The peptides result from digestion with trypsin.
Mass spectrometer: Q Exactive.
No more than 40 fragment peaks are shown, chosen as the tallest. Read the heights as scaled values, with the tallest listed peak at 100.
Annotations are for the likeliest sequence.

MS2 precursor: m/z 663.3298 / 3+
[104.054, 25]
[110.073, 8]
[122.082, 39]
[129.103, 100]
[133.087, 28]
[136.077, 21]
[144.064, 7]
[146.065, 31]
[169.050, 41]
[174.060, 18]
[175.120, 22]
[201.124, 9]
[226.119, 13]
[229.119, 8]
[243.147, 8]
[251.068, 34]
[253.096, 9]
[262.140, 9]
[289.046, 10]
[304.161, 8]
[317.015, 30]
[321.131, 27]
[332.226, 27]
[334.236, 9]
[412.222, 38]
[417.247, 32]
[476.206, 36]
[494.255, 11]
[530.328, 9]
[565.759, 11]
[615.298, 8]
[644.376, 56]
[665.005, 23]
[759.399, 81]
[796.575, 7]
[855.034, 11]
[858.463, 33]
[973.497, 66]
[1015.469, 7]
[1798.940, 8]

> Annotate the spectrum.
- y1, 175.12
- y2, 304.16
- y3, 417.25
- y4, 530.33
- y5, 644.38
- y6, 759.40
- y7, 858.46
- y8, 973.50
- b1, 174.06
- b9, 1015.47
- b10^2+, 565.76
- b11^2+, 615.30
- a1, 146.07
- int ID-28, 201.12
- int ID, 229.12
- int NK, 243.15
- imm M, 104.05

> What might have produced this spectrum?
[+42.0106]-MNKDGKGEIDVDNIIER (secure, 98%)

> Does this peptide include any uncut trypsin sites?
2, after K3 and K6.

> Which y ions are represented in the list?
y1, y2, y3, y4, y5, y6, y7 and y8.

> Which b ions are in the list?
b1, b9, b10 and b11.

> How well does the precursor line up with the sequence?
Against the calculated m/z of 663.3300, the error is -0.2 ppm.